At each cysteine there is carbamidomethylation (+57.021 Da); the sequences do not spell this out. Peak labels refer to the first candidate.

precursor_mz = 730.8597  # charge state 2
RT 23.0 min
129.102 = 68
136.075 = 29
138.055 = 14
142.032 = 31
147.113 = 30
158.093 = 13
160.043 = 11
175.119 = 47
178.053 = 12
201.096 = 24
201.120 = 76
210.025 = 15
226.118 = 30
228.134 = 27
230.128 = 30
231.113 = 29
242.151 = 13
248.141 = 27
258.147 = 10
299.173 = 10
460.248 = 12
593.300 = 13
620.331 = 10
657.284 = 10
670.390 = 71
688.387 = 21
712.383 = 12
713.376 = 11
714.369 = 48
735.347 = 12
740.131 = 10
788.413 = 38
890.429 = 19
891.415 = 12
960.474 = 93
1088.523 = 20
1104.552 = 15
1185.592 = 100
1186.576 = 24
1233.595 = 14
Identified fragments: 175.119: y_1, 460.248: y_4, 788.413: y_7, 960.474: y_9, 1088.523: y_10, 1185.592: y_11, 593.300: y_11++, 158.093: y_1-NH3, 248.141: a_2
ID: QFPQGDQTVVGER (99%)
Chemical formula: C62H97N19O22
Calculated monoisotopic mass: 1459.7056 Da
Error: -0.5 ppm
Source protein: Multidrug resistance-associated protein 4 (LOC551061, A0A7M7GZ64)
Observed mass: 1459.705 Da

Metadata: This one is from Apis mellifera. The protease here was trypsin. Data acquired on Q Exactive.